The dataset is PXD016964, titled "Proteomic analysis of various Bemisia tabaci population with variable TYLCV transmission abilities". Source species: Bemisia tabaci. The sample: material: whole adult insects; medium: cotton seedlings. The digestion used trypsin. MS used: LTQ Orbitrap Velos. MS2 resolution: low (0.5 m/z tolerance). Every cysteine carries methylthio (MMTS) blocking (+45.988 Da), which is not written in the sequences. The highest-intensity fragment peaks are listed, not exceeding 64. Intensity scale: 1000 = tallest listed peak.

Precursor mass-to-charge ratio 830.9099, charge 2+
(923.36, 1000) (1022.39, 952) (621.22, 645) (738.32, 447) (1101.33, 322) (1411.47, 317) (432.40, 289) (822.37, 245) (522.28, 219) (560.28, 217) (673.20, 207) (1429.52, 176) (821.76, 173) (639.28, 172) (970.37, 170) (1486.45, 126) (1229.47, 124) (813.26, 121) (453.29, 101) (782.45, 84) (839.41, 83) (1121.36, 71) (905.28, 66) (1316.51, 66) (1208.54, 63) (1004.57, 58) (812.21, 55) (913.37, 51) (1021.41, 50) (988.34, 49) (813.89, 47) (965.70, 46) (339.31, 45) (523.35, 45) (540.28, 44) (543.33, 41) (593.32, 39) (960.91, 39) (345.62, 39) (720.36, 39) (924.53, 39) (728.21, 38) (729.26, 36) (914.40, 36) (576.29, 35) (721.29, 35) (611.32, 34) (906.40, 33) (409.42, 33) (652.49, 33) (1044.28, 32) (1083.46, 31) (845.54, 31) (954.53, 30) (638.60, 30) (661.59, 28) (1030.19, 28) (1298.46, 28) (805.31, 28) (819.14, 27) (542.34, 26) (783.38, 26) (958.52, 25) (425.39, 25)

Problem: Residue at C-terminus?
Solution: Residue: arginine (R).

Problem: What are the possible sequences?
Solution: [-17.0265]-QNLNSVVTCLQSLGR
Certainty: secure, 99%
Other candidates: none in contention

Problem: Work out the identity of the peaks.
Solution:
432.40  y4
453.29  b4 or y8-H2O++
522.28  b5-H2O
523.35  b5-H2O isotope
540.28  b5
542.34  y5-H2O
543.33  y5-NH3
560.28  y5
611.32  a6
621.22  b6-H2O
639.28  b6
673.20  y6
720.36  b7-H2O
738.32  b7
805.31  y7-NH3
821.76  p-H2O++
839.41  b8
905.28  y8-H2O
923.36  y8
924.53  y8 isotope
970.37  b9-H2O
988.34  b9
1004.57  y9-H2O
1022.39  y9
1083.46  b10-H2O
1101.33  b10
1121.36  y10
1208.54  y11
1229.47  b11
1298.46  b12-H2O
1316.51  b12
1411.47  b13-H2O
1429.52  b13
1486.45  b14

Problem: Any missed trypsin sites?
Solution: No site was missed.

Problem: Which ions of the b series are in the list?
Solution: b5, b6, b7, b8, b9, b10, b11, b12, b13 and b14.

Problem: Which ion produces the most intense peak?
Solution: Assignment for m/z 923.36: y8, i.e. the last 8 residues (TCLQSLGR), charge 1+.